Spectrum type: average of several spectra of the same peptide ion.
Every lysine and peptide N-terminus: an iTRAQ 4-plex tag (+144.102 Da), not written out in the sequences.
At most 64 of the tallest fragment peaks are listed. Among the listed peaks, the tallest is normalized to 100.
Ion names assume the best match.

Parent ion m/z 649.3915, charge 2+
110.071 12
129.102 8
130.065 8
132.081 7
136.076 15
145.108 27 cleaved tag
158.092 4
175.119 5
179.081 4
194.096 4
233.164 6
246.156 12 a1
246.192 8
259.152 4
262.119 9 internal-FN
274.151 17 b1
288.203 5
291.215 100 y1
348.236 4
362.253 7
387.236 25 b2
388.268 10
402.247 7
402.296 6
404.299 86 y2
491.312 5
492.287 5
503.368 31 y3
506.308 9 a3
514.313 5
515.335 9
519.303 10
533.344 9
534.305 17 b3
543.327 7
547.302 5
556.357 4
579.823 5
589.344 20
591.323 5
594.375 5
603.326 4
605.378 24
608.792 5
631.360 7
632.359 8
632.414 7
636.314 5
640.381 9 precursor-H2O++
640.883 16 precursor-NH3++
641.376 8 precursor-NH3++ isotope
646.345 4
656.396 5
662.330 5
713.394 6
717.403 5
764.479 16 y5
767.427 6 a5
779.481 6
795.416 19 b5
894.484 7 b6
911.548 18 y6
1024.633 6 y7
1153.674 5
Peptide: EIFNFVLK (0.99)
Elemental formula: C58[13C]6H100N12[15N]2O14
Backbone bonds with an ion: 6 of 7
Order not shown by the fragments: N4-F5

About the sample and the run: Sample origin: Plasmodium falciparum. The fragments were produced by HCD.